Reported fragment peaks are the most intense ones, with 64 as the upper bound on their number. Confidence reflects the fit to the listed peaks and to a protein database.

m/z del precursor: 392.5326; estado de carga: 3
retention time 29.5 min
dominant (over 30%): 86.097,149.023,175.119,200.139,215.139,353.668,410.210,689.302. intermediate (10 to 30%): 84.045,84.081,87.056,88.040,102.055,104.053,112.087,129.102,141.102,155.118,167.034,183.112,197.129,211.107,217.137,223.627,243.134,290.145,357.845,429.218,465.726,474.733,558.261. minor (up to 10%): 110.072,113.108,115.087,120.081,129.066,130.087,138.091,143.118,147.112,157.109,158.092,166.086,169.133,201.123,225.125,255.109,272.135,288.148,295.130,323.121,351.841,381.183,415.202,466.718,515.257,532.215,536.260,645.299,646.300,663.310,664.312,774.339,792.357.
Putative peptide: NLEIMERDR (very strong)
Elemental formula: C47H82N16O17S; Calculated mass: 1174.5765 Da; Precursor mass error: -0.4 ppm; Matched intensity: 62%; Bonds covered: 7 of 8; Order not fixed by the main ion series: N1-L2
Ion assignments:
  84.045 immonium E-H2O
  86.097 immonium L/I
  87.056 a1
  88.040 immonium D
  102.055 immonium E
  104.053 immonium M
  112.087 immonium R-NH3
  157.109 y1-H2O
  158.092 y1-NH3
  175.119 y1
  200.139 a2
  211.107 b2-NH3
  215.139 internal LE-CO
  223.627 y3²⁺
  225.125 internal LE-H2O
  243.134 internal LE
  272.135 y2-H2O
  288.148 y4²⁺
  290.145 y2
  353.668 y5²⁺
  410.210 y6²⁺
  429.218 y3-NH3
  465.726 y7-H2O²⁺
  474.733 y7²⁺
  532.215 internal MERD
  558.261 y4-NH3
  689.302 y5-NH3

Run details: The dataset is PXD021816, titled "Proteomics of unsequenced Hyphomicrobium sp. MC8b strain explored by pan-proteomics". Source organism: Hyphomicrobium sp. MC8b. Sample conditions: strain: MC8b; material: cells; medium: mineral minimal medium; time: exponential phase; genome: PRJEB40967. Digest: trypsin. The peptides were measured on Q Exactive HF.